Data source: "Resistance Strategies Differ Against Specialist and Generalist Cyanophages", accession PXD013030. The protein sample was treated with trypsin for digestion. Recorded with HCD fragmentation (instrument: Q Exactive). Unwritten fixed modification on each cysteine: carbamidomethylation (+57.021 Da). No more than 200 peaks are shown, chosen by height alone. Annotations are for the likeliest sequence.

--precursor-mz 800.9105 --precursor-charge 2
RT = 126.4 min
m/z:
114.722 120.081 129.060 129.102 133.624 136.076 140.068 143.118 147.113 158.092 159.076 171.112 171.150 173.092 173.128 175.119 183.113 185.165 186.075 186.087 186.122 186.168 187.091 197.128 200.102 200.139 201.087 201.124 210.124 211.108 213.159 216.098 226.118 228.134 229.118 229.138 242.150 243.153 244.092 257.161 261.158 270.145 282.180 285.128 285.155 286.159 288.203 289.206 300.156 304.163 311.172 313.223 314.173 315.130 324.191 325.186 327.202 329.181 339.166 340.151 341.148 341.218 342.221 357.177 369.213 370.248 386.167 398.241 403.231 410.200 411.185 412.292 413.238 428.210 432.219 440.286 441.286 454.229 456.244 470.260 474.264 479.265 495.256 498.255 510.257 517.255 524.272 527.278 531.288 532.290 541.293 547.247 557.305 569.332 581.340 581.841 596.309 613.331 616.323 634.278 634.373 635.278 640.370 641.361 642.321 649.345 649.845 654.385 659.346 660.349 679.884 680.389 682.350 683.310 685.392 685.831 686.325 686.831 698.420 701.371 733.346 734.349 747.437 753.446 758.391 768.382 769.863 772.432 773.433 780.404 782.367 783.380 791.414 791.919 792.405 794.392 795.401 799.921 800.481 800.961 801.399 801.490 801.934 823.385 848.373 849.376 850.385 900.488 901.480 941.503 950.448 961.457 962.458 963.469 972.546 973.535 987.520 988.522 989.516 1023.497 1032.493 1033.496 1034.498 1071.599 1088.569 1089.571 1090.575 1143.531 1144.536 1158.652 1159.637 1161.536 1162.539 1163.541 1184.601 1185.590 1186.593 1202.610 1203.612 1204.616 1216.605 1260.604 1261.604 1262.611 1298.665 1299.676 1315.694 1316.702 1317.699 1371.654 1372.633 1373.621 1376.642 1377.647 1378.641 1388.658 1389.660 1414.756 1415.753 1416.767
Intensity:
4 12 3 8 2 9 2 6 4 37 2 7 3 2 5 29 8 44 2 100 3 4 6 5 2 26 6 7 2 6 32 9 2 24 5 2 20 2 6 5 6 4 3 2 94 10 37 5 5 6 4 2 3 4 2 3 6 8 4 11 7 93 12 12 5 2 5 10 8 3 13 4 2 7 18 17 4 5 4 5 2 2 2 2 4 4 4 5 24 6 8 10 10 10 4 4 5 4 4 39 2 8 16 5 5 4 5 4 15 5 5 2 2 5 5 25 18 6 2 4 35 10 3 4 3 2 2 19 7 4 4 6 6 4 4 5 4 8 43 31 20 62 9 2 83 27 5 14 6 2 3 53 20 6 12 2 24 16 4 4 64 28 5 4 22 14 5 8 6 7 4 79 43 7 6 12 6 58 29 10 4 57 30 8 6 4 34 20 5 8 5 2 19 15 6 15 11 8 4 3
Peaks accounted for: y1 +R at 175.119 | y2 +E at 304.163 | y3 +Q at 432.219 | y4 +D at 547.247 | y5 +S at 634.278 | y6 +V at 733.346 | y7 +D at 848.373 | y8 +I at 961.457 | y9 +A at 1032.493 | y10 +E at 1161.536 | y11 +V at 1260.604 | y12 +Q at 1388.658 | b2 +VI at 213.159 | b3 +Q at 341.218 | b4 +V at 440.286 | b5 +E at 569.332 | b6 +A at 640.370 | b7 +I at 753.446 | y1-NH3 at 158.092 | y10-H2O at 1143.531 | y12-H2O^2 at 685.831 | b3-NH3 at 324.191 | a2 at 185.165 | a3 at 313.223 | a4 at 412.292 | p-NH3^2 at 792.405 | internal-EA-CO at 173.092 | internal-QV-CO at 200.139 | internal-EA at 201.087 | internal-VE-CO at 201.124 | internal-VE-H2O at 211.108 | internal-DQ-CO at 216.098 | internal-QV at 228.134 | internal-VE at 229.118 | internal-IQ at 242.150 | internal-DQ at 244.092 | internal-VEA at 300.156 | internal-EAI at 314.173 | internal-QVE-H2O at 339.166 | internal-QVE at 357.177 | internal-VEAI at 413.238 | internal-QVEA at 428.210 | internal-IQVE at 470.260 | internal-QV iso1 at 229.138 | internal-IQ iso1 at 243.153 | b3 iso1 at 342.221 | b4 iso1 at 441.286 | y5 iso1 at 635.278 | y6 iso1 at 734.349 | y7 iso1 at 849.376 | y7 iso2 at 850.385 | y8 iso1 at 962.458 | y8 iso2 at 963.469 | y9 iso1 at 1033.496 | y9 iso2 at 1034.498 | y10-H2O iso1 at 1144.536 | y10 iso1 at 1162.539 | y10 iso2 at 1163.541 | y11 iso1 at 1261.604 | y11 iso2 at 1262.611 | y12 iso1 at 1389.660
First choice: VIQVEAIDVSDQER - 99%
Modified residues: none
Chemical formula: C67H113N19O26
Explained intensity: 47%
Bond coverage: 12 of 13
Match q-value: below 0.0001
Observed mass: 1599.806 Da
Order taken from the database: V1-I2